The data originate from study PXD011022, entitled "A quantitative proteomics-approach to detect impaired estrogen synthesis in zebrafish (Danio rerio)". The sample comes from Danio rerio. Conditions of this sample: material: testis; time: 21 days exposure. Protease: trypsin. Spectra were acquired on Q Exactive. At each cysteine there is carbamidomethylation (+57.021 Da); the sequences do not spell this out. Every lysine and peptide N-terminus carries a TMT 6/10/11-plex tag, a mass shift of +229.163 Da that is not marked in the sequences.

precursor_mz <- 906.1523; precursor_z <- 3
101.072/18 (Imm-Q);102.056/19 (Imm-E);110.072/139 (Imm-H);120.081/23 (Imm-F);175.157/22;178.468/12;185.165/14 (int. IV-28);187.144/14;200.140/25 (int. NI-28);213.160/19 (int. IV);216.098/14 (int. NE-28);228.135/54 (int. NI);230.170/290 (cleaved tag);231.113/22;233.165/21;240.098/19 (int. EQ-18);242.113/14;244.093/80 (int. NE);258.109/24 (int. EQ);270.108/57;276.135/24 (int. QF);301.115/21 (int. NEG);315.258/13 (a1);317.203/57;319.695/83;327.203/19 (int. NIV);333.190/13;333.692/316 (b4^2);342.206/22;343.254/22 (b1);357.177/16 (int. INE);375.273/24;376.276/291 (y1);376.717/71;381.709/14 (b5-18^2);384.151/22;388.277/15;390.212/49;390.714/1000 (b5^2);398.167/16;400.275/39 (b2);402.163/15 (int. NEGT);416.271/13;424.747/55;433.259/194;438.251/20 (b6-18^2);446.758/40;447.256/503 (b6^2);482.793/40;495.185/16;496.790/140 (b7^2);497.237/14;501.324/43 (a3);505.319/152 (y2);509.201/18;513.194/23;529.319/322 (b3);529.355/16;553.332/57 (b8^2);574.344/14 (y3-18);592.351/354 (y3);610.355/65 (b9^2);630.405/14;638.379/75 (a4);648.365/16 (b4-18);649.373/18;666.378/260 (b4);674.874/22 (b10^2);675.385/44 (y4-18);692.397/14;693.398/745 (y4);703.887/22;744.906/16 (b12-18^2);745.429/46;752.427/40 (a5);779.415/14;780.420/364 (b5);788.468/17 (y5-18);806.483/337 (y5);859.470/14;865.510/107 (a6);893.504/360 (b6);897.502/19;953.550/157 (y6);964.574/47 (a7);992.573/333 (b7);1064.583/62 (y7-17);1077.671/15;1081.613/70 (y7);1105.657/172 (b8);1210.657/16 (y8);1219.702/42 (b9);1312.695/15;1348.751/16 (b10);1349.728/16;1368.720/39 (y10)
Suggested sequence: LGEHNIVINEGTEQFITSEK - firm, 99%
Molecular formula: C114[13C]8H196N28[15N]2O39; Precursor error: -4.9 ppm; Backbone bonds with an ion: 18 of 19; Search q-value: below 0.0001; Neutral mass: 2715.435 Da